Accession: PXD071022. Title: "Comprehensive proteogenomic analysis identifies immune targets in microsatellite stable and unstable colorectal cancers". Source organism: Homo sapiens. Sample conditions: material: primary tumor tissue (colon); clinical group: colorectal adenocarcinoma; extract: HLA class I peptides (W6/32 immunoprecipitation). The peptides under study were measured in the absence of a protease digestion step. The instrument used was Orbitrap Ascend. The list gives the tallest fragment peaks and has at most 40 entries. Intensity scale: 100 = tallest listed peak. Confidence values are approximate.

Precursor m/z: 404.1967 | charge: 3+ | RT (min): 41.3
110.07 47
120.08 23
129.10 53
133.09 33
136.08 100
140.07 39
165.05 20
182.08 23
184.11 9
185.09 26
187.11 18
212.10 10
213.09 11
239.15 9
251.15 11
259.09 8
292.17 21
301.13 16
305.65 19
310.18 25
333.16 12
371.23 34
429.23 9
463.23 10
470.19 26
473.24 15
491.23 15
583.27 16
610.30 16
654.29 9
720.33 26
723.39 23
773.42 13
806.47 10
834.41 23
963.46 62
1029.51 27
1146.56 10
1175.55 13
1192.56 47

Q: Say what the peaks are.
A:
ion	m/z
y1 +Y	182.08
y2 +K	310.18
y3 +Y	473.24
y4 +H	610.30
y4^2	305.65
y5 +L	723.39
b8	1029.51
y2-18	292.17
y6-18	834.41
y7-18	963.46
b2-18	212.10
b2-17	213.09
b4-18	470.19
b5-18	583.27
b6-18	720.33
LH internal	251.15
EE internal	259.09
HY internal	301.13
HYK internal	429.23
immonium H	110.07
immonium Y	136.08

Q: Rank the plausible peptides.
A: QTEELHYKY
Estimated confidence: secure
Next best: none close

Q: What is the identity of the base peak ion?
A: Ion: immonium Y. m/z: 136.08. Corresponds to the immonium ion of tyrosine.

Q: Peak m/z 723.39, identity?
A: The annotation at m/z 723.39 is y5, which stands for the last 5 residues (LHYKY), charge 1+.

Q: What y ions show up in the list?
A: y1, y2, y3, y4 and y5.

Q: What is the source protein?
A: Zinc finger protein 322 (ZNF322, Q6U7Q0), residues 345 to 353.